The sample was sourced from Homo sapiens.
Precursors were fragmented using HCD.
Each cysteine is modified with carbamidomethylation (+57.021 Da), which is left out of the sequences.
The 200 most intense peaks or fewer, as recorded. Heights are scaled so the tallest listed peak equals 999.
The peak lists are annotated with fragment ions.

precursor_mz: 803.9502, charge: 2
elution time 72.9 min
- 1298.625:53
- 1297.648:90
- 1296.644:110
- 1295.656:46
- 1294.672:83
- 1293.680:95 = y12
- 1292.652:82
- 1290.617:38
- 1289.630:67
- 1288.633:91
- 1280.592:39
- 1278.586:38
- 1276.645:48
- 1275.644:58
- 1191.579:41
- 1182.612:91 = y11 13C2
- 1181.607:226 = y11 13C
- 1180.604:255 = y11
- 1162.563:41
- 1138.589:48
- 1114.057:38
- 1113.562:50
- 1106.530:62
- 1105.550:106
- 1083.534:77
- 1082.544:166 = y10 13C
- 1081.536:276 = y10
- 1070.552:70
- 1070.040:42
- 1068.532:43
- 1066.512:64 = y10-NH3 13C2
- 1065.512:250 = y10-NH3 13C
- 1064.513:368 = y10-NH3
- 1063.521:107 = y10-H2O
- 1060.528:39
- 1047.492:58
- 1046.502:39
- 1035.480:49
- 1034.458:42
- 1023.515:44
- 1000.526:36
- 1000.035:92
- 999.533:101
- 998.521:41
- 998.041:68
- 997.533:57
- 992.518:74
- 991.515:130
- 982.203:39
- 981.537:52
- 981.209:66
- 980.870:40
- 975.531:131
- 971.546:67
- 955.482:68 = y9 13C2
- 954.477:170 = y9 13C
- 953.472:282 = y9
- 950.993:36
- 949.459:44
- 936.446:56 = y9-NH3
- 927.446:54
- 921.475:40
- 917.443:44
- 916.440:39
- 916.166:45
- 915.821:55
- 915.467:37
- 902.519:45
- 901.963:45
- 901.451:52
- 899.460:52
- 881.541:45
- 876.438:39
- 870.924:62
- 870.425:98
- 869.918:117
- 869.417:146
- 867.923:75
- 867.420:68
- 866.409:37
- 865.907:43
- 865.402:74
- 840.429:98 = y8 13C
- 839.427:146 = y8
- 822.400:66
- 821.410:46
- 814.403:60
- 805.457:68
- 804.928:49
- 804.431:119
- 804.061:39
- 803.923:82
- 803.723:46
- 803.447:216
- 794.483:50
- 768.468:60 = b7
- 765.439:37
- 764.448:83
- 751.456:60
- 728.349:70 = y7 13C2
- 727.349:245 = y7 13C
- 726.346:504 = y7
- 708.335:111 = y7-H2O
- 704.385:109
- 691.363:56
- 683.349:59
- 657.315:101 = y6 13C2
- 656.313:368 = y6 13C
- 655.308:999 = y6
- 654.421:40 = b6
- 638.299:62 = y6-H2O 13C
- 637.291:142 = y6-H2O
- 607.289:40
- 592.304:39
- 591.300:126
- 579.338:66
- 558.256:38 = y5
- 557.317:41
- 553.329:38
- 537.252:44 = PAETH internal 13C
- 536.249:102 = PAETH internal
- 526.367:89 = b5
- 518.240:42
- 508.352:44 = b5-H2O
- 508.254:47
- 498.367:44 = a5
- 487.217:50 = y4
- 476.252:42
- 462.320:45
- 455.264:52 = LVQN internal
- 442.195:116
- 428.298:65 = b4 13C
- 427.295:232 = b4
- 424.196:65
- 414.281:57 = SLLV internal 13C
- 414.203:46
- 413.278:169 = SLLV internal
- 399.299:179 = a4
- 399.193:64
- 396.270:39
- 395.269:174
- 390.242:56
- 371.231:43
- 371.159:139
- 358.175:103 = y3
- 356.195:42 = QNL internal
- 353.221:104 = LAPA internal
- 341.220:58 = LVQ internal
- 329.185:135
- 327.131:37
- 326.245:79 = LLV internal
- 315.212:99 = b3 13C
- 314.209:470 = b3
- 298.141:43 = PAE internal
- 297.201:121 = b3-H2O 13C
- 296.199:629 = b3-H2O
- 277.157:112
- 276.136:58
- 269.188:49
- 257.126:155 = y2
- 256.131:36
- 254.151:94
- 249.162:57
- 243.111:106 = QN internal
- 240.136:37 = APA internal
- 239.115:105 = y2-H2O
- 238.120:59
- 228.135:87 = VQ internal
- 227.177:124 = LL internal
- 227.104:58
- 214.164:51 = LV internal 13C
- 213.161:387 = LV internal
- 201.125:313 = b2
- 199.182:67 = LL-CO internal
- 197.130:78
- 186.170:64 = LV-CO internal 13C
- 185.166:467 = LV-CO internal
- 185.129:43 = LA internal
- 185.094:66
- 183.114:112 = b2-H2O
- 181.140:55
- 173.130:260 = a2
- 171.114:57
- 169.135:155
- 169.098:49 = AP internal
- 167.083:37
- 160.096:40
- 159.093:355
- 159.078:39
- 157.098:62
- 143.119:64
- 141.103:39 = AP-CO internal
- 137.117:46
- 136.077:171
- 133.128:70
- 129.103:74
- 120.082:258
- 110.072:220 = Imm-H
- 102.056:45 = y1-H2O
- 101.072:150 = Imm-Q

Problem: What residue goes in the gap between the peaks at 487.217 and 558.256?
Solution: Gap 71.039: alanine (A), residue mass 71.037.

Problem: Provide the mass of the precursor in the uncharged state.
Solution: Neutral mass: 1605.886 Da; formula: (m/z − 1.00728) × 2.

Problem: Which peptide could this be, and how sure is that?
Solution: LSLLVQNLAPAETHT
Match probability: 99%
Alternatives: none in contention

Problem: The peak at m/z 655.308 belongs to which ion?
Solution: mz=655.308; ion=y6; description=the last 6 residues (PAETHT), charge 1+

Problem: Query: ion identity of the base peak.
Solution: The identity of the m/z 655.308 peak is y6: the last 6 residues (PAETHT), charge 1+.

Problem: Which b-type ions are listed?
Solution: b2, b3, b4, b5, b6 and b7.